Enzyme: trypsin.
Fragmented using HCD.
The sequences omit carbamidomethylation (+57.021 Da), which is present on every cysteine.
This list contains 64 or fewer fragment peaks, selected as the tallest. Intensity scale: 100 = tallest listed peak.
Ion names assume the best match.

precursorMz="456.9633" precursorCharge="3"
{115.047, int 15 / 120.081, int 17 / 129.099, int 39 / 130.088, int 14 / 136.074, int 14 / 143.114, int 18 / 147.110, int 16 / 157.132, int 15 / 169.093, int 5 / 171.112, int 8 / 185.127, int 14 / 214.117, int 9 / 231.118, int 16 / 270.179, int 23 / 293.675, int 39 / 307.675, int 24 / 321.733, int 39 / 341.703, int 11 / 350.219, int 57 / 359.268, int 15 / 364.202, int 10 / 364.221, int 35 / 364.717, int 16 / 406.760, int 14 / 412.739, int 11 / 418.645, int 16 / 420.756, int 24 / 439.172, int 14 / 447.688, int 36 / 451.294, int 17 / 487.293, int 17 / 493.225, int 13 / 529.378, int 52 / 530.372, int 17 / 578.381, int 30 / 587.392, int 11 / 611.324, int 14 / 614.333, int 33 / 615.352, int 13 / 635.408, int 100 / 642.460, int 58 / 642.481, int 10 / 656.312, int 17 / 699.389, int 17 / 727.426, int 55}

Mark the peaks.
147.110 is y1, 359.268 is y3, 529.378 is y5, 642.460 is y6, 321.733 is y6^2+, 578.381 is y10^2+, 635.408 is y11^2+, 214.117 is b2, 614.333 is b5, 307.675 is b5^2+, 727.426 is b6, 364.221 is b6^2+, 420.756 is b7^2+, 130.088 is y1-NH3, 451.294 is precursor-NH3^3+, 171.112 is AV internal, 185.127 is IA internal, 120.081 is F immonium

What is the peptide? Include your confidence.
VNRPFLIAVVLK [almost certain]

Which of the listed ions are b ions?
b2, b5, b6 and b7.

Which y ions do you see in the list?
y1, y3, y5, y6, y10 and y11.

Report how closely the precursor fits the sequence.
Theoretical m/z = 456.9624, thus error = +2.0 ppm.